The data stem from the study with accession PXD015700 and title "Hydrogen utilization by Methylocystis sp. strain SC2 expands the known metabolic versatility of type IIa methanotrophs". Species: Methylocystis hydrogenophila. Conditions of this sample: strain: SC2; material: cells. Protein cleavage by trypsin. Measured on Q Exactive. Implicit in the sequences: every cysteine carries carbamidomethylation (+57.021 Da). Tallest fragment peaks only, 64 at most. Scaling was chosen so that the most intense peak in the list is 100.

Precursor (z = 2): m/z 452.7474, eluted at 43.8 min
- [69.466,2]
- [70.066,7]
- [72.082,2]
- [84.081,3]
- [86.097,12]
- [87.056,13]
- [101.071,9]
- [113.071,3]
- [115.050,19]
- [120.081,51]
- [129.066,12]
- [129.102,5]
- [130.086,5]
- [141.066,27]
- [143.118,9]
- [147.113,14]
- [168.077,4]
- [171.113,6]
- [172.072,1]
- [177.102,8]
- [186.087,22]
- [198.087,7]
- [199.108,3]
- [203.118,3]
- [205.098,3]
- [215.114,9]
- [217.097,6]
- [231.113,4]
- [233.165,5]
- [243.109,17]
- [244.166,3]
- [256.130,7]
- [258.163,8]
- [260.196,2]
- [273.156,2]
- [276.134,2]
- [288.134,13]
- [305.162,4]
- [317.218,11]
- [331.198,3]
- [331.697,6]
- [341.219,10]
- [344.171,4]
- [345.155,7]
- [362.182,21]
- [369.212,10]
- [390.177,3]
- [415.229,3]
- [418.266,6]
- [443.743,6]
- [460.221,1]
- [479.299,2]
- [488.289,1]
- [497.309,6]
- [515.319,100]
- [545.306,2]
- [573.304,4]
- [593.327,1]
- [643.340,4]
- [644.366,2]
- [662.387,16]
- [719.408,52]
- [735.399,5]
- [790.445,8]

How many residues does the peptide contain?
Number of residues: 10.

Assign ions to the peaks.
147.11 y1
260.20 y2
317.22 y3
418.27 y4
515.32 y5
258.16 y5^2+
662.39 y6
331.70 y6^2+
719.41 y7
790.45 y8
115.05 b2
186.09 b3
243.11 b4
390.18 b5
129.10 y1-H2O
130.09 y1-NH3
497.31 y5-H2O
415.23 y9-H2O^2+
168.08 b3-H2O
87.06 a2
215.11 a4
362.18 a5
443.74 parent-H2O^2+
101.07 int GA-CO
129.07 int GA
143.12 int GI-CO
171.11 int GI
177.10 int GF-CO
199.11 int PT
205.10 int GF
256.13 int PTG
276.13 int AGF
369.21 int PTGI
70.07 P immonium
84.08 K-NH3 immonium
86.10 L/I immonium
120.08 F immonium

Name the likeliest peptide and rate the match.
- GGAGFPTGIK [0.99]